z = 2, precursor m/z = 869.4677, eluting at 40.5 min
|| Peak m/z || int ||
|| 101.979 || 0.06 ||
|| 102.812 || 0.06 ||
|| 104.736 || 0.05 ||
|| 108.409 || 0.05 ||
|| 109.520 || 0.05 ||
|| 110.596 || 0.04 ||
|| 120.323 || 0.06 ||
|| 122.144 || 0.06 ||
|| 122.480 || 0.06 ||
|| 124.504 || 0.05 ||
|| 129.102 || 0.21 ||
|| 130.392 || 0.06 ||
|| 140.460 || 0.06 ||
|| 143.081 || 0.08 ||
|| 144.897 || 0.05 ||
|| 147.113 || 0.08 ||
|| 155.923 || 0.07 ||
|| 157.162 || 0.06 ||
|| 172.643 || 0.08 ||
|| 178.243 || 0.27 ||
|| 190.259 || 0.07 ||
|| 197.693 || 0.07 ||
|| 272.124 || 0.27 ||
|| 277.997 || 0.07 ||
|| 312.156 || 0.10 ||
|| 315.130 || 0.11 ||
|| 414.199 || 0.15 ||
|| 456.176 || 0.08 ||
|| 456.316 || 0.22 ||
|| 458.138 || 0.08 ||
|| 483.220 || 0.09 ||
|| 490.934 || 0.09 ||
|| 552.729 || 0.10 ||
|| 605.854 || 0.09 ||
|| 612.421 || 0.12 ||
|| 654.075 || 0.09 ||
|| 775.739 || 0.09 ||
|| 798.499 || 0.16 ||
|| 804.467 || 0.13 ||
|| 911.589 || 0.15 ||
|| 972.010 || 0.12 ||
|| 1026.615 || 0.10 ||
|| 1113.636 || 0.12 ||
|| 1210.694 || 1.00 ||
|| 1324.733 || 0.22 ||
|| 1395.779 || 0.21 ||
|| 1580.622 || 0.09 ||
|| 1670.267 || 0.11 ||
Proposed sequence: GVDAANPSDLWRPVIK
Chance of being right: 0.99
PTMs: none
Theoretical neutral mass: 1736.9210 Da
Explained intensity: 54%
Bonds covered: 11 of 15
Matched peaks:
* 129.102 = a2
* 143.081 = internal AA
* 147.113 = y1
* 272.124 = b3
* 414.199 = b5
* 456.316 = y4
* 605.854 = y10²⁺
* 612.421 = y5
* 798.499 = y6
* 911.589 = y7
* 1026.615 = y8
* 1113.636 = y9
* 1210.694 = y10
* 1324.733 = y11
* 1395.779 = y12

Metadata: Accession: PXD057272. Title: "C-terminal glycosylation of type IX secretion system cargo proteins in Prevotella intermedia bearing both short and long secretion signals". The origin of the sample is Prevotella intermedia ATCC 25611 = DSM 20706. Peptides were produced with trypsin as the protease. Spectrometer: Orbitrap Fusion Lumos.